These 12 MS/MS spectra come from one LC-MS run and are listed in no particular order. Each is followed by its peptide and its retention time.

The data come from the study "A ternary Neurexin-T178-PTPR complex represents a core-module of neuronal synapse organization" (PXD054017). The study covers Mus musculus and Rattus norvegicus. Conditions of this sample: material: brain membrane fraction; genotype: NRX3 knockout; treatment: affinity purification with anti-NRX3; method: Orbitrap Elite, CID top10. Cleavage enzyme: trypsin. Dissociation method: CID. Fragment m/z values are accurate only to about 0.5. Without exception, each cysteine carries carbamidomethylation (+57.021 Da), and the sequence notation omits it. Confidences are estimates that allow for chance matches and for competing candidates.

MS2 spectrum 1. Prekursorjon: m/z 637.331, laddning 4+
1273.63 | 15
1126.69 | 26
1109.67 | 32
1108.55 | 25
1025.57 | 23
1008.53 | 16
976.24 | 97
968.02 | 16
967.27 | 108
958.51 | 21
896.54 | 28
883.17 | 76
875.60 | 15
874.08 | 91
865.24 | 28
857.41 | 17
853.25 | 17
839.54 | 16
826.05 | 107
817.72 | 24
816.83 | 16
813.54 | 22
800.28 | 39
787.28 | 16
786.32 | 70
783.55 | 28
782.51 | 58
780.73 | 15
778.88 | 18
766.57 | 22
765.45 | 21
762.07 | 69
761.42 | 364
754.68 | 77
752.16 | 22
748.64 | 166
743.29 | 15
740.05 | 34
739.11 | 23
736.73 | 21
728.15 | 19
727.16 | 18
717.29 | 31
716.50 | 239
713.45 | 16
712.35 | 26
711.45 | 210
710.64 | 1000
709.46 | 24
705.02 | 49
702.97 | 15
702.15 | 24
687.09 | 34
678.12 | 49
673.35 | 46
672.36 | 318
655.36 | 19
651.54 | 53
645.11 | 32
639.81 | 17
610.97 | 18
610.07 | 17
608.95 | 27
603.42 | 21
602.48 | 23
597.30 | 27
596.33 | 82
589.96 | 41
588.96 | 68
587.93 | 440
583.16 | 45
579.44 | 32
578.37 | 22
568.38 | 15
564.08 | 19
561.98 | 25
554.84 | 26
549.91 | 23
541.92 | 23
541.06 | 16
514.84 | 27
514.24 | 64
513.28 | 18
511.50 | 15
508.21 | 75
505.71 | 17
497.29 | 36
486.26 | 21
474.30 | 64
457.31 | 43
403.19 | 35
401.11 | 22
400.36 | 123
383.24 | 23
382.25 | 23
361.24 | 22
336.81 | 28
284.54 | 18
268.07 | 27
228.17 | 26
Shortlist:
- ATLNPVWNETFVFNLKPGDVER	99%
What each peak is: b4-H2O = 382.25; b4 = 400.36; y3 = 403.19; b5 = 497.29; b6-H2O = 578.37; y10^2 = 587.93; b6 = 596.33; b6 M+1 = 597.30; y6 = 672.36; y6 M+1 = 673.35; y12^2 or y18-H2O^3 = 710.64; y18^3 = 716.50; y13^2 = 761.42; b7-NH3 = 765.45; y14^2 or y21^3 = 826.05; b15^2 or y15-H2O^2 = 874.08; y15^2 = 883.17; y16-H2O^2 = 967.27; y16^2 = 976.24; b10-H2O = 1108.55; b10 = 1126.69
Eluted at 72.0 min

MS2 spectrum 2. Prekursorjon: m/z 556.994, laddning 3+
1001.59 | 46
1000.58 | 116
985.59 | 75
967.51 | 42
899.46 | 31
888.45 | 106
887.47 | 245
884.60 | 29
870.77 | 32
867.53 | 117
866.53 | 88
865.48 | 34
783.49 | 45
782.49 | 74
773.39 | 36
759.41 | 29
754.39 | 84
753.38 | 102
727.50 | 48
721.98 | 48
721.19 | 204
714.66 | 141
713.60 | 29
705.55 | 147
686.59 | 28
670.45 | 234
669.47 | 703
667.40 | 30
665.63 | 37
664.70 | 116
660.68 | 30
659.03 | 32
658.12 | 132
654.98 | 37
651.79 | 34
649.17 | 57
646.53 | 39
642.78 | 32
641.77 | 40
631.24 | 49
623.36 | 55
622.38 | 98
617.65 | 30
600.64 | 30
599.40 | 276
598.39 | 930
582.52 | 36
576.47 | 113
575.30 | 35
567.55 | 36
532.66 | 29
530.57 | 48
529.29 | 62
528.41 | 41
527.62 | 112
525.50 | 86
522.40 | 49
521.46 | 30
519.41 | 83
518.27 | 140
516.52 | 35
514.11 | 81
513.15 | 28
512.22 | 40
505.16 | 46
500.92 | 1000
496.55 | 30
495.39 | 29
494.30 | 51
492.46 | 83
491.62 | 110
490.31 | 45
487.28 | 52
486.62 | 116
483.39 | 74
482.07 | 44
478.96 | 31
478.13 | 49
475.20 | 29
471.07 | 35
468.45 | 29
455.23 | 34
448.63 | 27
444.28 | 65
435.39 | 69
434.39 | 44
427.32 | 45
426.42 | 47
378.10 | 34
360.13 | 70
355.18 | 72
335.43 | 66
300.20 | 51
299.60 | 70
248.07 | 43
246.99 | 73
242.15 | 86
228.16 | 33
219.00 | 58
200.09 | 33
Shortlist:
- LQLYGPTNIAPIIQK	99%
What each peak is: b2 = 242.15; b3 = 355.18; b9^2 = 500.92; b4 = 518.27; b5 = 575.30; y11^2 = 576.47; y5 = 598.39; y5 M+1 = 599.40; y12^2 = 658.12; y6 = 669.47; y6 M+1 = 670.45; y13-H2O^2 = 705.55; y13^2 = 714.66; b7 = 773.39; y7 = 782.49; y7 M+1 = 783.49; b8 = 887.47; b8 M+1 = 888.45; b9 = 1000.58; b9 M+1 = 1001.59
Eluted at 62.1 min

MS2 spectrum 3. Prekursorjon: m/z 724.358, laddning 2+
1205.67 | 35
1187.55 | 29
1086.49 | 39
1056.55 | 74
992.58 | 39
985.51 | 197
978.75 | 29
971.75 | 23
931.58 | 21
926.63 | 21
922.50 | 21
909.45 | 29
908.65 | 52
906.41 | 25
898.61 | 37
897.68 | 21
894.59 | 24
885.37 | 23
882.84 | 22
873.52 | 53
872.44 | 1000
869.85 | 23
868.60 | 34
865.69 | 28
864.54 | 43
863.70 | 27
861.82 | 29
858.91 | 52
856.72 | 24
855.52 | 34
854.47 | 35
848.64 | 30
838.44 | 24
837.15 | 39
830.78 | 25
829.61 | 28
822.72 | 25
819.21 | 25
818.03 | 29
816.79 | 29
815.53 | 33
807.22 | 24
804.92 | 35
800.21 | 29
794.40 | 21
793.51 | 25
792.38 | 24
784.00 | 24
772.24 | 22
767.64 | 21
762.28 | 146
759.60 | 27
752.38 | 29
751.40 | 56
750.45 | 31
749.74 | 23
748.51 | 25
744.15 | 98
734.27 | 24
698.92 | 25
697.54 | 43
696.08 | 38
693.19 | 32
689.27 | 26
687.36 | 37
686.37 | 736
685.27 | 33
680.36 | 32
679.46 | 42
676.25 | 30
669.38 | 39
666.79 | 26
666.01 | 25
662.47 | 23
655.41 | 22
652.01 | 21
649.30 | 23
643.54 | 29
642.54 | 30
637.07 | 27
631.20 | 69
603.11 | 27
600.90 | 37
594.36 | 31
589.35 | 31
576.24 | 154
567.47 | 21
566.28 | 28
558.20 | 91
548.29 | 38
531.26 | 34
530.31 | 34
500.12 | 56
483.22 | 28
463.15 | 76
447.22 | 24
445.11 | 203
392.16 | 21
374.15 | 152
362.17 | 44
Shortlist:
- EMMAIWPNLSQK	99%
What each peak is: y3 = 362.17; b3-H2O = 374.15; b3 = 392.16; b4-H2O = 445.11; b4 = 463.15; b5-H2O = 558.20; b5 = 576.24; y5 = 589.35; y6-NH3 = 669.38; y6 = 686.37; y6 M+1 = 687.36; b6-H2O = 744.15; b6 = 762.28; y7-H2O = 854.47; y7 = 872.44; y7 M+1 = 873.52; y8 = 985.51; y9 = 1056.55; b9 = 1086.49; y10 = 1187.55
Eluted at 64.2 min

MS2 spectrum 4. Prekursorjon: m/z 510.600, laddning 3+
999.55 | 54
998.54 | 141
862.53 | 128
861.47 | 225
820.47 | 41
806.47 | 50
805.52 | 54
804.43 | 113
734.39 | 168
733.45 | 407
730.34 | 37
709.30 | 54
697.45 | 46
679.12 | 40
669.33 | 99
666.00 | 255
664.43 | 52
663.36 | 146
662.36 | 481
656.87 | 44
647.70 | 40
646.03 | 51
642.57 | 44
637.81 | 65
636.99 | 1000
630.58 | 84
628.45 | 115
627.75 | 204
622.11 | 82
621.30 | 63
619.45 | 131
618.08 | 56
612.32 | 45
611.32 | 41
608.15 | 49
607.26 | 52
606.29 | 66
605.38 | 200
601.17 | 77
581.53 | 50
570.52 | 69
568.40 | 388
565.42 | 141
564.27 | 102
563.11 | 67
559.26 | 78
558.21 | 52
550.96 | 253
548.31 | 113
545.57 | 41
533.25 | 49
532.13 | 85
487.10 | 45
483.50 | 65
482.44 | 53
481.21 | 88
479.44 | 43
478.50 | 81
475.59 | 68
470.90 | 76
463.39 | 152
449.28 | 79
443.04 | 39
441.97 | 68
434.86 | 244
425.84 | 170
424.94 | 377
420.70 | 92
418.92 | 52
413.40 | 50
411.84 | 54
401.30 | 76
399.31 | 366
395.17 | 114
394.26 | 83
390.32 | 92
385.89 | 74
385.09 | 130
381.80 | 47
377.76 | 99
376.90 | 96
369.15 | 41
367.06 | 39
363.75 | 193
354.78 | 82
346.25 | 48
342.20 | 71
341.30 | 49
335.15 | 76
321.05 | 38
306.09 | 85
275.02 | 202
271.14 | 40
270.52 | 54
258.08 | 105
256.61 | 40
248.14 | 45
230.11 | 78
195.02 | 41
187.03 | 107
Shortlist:
- AWHHHGAAGGFLLR	99%
What each peak is: a2 = 230.11; b2 = 258.08; y2-NH3 = 271.14; b6^2 = 363.75; b7-H2O^2 = 390.32; b3 = 395.17; b7^2 = 399.31; y3 = 401.30; y12^3 = 424.94; b8^2 = 434.86; b9^2 = 463.39; b4 = 532.13; y4 = 548.31; b11^2 = 565.42; y11^2 = 568.40; y5 = 605.38; y5 M+1 = 606.29; b12^2 = 622.11; y12^2 = 636.99; y6 = 662.36; y6 M+1 = 663.36; b5 = 669.33; y7 = 733.45; y7 M+1 = 734.39; y8 = 804.43; y8 M+1 = 805.52; y9 = 861.47; y9 M+1 = 862.53; y10 = 998.54; y10 M+1 = 999.55
Eluted at 33.6 min

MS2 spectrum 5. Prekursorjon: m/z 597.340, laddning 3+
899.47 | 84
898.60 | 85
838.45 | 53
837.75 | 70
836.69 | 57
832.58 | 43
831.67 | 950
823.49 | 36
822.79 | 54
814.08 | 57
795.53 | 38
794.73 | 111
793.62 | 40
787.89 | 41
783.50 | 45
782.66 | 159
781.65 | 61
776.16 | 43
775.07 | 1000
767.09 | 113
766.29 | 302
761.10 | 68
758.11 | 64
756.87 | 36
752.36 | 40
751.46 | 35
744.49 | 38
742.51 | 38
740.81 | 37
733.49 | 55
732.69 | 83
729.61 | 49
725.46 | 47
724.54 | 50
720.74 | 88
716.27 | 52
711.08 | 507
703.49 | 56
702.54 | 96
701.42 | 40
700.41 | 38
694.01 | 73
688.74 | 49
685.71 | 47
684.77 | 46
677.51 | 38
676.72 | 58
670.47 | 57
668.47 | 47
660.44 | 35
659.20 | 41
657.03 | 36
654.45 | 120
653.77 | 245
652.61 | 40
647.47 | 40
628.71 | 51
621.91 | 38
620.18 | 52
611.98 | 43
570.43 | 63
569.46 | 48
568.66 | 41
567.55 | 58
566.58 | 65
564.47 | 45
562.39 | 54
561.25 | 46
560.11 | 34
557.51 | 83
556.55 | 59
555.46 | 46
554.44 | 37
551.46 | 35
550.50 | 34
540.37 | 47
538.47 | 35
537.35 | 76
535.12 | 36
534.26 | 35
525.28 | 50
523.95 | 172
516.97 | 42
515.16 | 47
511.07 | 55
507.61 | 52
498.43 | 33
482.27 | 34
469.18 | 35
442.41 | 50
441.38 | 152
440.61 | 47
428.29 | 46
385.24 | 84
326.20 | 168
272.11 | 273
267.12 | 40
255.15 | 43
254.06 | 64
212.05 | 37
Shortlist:
- KLQNFLYNVLERPR	99%
What each peak is: y2 = 272.11; y6^2 = 385.24; y3 = 428.29; y8^2 = 523.95; y4 = 557.51; y10^2 = 653.77; y5 = 670.47; y11^2 = 711.08; b6 = 744.49; y12^2 = 775.07; y13^2 = 831.67
Eluted at 57.9 min

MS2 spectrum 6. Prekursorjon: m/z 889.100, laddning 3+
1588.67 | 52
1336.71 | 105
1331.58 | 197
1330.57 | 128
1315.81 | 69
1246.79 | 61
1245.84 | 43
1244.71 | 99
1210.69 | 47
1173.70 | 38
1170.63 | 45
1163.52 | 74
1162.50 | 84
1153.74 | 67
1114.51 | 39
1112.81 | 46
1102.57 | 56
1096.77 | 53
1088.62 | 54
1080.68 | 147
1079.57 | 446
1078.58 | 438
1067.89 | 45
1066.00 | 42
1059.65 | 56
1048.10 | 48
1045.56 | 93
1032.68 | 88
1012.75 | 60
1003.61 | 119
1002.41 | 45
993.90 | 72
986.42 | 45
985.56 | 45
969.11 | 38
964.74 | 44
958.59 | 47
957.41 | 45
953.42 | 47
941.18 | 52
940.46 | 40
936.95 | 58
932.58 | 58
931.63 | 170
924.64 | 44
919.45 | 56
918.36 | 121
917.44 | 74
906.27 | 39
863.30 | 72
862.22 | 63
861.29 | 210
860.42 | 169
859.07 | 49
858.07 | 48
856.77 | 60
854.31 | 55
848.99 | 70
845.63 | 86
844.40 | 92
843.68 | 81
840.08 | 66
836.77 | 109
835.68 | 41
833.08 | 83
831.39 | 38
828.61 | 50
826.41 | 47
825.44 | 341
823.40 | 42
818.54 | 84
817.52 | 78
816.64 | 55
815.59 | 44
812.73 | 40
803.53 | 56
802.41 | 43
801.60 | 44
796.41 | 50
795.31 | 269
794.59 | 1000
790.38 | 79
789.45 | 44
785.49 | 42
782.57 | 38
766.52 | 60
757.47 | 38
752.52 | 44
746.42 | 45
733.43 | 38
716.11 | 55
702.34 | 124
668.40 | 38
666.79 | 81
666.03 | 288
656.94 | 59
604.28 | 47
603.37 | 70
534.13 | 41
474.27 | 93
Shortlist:
- GALHPQTILFPCPACQGDVELGER	99%
What each peak is: y4 = 474.27; y5 = 603.37; y12^2 = 666.03; b12^2 = 668.40; y6 = 702.34; b14^2 = 752.52; y14^2 = 794.59; y7 = 817.52; b8 = 818.54; b9 = 931.63; b9 M+1 = 932.58; y9 = 1002.41; b10 = 1078.58; y10 = 1162.50; y10 M+1 = 1163.52; y12 = 1330.57
Eluted at 60.2 min

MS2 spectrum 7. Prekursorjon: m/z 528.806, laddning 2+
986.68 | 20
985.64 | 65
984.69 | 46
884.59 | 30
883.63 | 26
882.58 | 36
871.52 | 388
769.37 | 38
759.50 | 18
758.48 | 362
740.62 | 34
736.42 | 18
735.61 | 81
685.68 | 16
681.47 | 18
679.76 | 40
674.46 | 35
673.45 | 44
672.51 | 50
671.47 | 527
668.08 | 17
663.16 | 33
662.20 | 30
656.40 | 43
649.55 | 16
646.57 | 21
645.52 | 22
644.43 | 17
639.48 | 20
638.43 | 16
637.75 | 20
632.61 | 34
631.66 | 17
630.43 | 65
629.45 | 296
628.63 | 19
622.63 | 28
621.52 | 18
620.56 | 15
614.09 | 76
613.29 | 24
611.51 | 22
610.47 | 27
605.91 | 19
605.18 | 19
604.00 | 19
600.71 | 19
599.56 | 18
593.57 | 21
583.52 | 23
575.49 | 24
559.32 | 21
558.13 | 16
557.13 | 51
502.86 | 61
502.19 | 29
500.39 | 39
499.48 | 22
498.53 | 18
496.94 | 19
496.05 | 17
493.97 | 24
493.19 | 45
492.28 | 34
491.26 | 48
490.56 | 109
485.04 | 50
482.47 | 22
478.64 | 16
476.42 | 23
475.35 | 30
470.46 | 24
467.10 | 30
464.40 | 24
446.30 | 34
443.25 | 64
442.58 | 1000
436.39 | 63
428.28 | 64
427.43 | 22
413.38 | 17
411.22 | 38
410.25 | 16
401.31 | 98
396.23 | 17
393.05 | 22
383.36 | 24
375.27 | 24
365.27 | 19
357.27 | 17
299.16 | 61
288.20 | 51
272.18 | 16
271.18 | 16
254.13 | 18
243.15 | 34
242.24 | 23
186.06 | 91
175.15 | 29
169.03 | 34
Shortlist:
- GQLEVEIIR	98%
What each peak is: b2-NH3 = 169.03; y1 = 175.15; b2 = 186.06; y2 = 288.20; b3 = 299.16; y3 = 401.31; b4-NH3 = 411.22; b4 = 428.28; y5 = 629.45; y5 M+1 = 630.43; b6 = 656.40; y6 = 758.48; y6 M+1 = 759.50; b7 = 769.37; y7 = 871.52; b8 = 882.58; b8 M+1 = 883.63
Eluted at 48.1 min

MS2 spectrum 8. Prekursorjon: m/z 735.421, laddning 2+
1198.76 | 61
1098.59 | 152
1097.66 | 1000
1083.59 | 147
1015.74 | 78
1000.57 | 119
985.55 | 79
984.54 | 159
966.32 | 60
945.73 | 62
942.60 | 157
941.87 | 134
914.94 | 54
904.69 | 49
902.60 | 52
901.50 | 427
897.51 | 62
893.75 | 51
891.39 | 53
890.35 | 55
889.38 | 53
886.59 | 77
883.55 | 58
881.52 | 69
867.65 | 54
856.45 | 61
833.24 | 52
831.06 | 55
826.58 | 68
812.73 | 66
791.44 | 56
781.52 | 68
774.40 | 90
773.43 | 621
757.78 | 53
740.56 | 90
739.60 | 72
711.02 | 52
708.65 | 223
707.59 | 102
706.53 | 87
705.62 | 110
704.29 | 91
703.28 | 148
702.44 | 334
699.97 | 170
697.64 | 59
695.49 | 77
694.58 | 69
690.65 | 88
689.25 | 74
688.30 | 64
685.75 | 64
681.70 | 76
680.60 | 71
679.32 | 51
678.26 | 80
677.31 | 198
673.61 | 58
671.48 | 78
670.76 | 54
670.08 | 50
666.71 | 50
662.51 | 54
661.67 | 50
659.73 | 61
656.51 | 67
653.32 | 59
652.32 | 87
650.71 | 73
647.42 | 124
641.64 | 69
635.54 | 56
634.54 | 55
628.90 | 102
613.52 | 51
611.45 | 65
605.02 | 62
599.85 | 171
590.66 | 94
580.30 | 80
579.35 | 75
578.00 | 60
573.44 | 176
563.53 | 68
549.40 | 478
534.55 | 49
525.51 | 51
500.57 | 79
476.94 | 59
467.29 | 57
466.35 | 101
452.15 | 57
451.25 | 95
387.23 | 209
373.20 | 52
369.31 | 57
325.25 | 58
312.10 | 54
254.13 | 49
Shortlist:
- ASLTPVKAEADLVR	99%
What each peak is: b3-H2O = 254.13; y3-H2O = 369.31; b4 = 373.20; y3 or y7^2 = 387.23; y8^2 = 451.25; y10^2 = 549.40; y5 = 573.44; y11^2 = 599.85; y12-H2O^2 = 647.42; y13^2 = 699.97; y6 = 702.44; y6 M+1 = 703.28; y7 = 773.43; y7 M+1 = 774.40; y8-H2O = 883.55; b9 = 897.51; y8 = 901.50; y8 M+1 = 902.60; y9 = 1000.57; b11 = 1083.59; y10 = 1097.66; y10 M+1 = 1098.59; y11 = 1198.76
Eluted at 42.9 min

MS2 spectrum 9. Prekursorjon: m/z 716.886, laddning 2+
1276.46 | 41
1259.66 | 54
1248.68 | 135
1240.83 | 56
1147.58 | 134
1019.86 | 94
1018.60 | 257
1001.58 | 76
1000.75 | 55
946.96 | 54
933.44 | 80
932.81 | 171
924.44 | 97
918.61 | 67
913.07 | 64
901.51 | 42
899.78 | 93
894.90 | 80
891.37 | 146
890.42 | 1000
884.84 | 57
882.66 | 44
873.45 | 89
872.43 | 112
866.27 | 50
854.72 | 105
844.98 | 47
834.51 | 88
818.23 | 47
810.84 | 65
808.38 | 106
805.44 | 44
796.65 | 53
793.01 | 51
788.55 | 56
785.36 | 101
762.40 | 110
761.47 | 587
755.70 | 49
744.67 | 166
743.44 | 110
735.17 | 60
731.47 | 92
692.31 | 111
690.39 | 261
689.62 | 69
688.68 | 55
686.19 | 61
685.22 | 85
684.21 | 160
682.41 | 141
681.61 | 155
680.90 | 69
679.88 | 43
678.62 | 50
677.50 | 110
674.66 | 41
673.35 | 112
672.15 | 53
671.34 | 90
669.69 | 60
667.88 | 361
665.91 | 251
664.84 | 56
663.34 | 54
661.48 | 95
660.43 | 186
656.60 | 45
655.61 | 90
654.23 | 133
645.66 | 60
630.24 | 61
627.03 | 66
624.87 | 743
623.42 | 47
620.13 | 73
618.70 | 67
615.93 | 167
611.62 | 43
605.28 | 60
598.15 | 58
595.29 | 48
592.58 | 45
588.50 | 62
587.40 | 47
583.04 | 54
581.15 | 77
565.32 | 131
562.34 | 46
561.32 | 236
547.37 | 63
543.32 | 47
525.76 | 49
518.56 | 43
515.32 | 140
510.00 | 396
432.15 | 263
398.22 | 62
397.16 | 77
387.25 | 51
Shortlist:
- AITEKETVEKER	99%
What each peak is: a4 = 387.25; b4-H2O = 397.16; y3 = 432.15; y8^2 = 510.00; a5 = 515.32; y4 = 561.32; y4 M+1 = 562.34; b10^2 or y9-H2O^2 = 565.32; y10^2 = 624.87; y5 = 660.43; y5 M+1 = 661.48; y11^2 = 681.61; y6-H2O = 743.44; y6 = 761.47; y6 M+1 = 762.40; b8 or y7-H2O = 872.43; y7 = 890.42; y7 M+1 = 891.37; y8 = 1018.60; y9 = 1147.58; y10 = 1248.68
Eluted at 20.0 min

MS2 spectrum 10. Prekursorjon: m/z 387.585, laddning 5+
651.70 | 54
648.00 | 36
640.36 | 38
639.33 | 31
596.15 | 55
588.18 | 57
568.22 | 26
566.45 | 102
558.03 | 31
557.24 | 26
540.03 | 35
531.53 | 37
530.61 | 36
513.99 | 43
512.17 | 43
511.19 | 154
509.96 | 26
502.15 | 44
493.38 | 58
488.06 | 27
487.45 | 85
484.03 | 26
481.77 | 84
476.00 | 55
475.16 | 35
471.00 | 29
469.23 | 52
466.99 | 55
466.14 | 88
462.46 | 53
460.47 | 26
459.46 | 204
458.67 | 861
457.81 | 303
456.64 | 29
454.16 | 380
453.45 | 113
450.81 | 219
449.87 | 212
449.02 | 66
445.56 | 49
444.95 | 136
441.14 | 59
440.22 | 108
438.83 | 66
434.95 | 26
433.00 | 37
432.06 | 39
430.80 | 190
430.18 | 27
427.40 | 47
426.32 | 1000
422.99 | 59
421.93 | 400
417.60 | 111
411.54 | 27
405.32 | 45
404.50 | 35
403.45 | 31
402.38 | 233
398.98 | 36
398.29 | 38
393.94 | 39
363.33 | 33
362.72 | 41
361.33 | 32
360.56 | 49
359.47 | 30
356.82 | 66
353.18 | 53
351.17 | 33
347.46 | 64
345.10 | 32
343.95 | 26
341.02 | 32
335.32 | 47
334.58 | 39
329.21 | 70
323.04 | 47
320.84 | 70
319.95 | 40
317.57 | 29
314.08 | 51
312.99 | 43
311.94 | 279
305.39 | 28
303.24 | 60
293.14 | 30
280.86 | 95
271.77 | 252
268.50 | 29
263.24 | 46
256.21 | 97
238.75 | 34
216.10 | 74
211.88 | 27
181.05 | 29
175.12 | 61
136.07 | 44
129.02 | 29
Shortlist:
- SQQLQHHGSQYEAQHR	99%
What each peak is: imm(Y) = 136.07; y1 = 175.12; b2 = 216.10; y4^2 = 256.21; y2 = 311.94; y6^2 = 402.38; y3 = 440.22; b8-H2O^2 = 449.87; b8^2 = 458.67; y7^2 = 466.14; y4 = 511.19; y4 M+1 = 512.17; b10^2 = 566.45; y5 = 640.36
Eluted at 16.3 min

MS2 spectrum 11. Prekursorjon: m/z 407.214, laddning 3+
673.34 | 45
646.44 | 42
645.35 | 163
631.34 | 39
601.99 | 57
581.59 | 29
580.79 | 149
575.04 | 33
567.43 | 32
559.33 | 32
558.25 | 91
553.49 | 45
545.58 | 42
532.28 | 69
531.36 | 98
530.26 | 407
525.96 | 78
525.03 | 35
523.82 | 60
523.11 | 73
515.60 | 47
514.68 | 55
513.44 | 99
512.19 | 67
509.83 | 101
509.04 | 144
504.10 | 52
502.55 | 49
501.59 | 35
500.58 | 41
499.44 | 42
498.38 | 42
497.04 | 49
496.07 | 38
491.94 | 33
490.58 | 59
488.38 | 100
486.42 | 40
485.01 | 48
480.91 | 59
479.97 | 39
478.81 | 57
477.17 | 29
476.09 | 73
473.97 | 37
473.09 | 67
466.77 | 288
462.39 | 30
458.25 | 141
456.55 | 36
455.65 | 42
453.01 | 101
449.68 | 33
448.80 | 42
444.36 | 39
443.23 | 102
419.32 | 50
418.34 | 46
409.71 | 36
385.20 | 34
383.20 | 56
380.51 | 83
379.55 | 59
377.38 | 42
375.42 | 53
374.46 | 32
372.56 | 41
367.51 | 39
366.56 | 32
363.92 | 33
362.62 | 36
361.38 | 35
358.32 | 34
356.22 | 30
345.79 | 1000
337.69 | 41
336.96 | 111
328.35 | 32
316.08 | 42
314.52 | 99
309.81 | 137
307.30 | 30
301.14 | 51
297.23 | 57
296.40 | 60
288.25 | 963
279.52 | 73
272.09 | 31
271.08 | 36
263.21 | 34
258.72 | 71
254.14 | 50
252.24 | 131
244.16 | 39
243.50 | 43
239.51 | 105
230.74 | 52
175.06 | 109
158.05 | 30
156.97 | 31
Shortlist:
- RRFDDQNLR	99%
What each peak is: y1 = 175.06; y2 or b4^2 = 288.25; b5^2 = 345.79; y6^2 = 380.51; b3-NH3 = 443.23; b3-NH3 M+1 = 444.36; b7^2 = 466.77; y4 = 530.26; y4 M+1 = 531.36; y5 = 645.35; y5 M+1 = 646.44
Eluted at 23.3 min

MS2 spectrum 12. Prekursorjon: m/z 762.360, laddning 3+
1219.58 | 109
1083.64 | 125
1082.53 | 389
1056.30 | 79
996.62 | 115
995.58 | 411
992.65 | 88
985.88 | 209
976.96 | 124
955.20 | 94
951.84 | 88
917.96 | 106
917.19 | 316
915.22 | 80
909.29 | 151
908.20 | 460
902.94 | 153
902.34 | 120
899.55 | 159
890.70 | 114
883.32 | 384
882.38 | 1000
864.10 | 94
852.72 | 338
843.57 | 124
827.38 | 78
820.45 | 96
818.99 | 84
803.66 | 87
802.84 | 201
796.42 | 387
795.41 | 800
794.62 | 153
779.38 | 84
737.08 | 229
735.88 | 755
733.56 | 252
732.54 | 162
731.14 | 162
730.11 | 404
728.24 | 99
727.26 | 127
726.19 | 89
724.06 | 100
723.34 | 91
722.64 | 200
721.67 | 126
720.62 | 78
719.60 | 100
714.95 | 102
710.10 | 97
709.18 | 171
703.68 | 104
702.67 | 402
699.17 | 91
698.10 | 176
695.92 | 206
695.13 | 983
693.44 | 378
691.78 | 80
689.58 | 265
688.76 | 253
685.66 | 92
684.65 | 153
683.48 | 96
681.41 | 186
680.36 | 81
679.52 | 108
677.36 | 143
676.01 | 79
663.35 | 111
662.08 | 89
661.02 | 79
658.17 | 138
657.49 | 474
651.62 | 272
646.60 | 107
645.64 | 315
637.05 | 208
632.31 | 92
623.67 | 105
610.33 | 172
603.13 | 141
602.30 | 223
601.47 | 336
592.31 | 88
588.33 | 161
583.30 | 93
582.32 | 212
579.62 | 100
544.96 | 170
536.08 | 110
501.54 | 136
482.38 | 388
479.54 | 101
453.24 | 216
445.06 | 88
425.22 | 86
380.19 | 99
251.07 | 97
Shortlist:
- SDLHEVKQEHSISPTDFCR	99%
What each peak is: b4 = 453.24; y3 = 482.38; b5 = 582.32; b5 M+1 = 583.30; y10^2 = 610.33; y16^3 = 657.49; b6-H2O = 663.35; b6 = 681.41; b12-H2O^2 = 693.44; y17^3 = 695.13; b12^2 = 702.67; b14^2 = 794.62; y6 = 795.41; y6 M+1 = 796.42; y13^2 = 802.84; y14^2 = 852.72; y7 = 882.38; y7 M+1 = 883.32; y15^2 = 917.19; y8 = 995.58; y8 M+1 = 996.62; b18^2 = 1056.30; y9 = 1082.53; y9 M+1 = 1083.64; y10 = 1219.58
Eluted at 38.6 min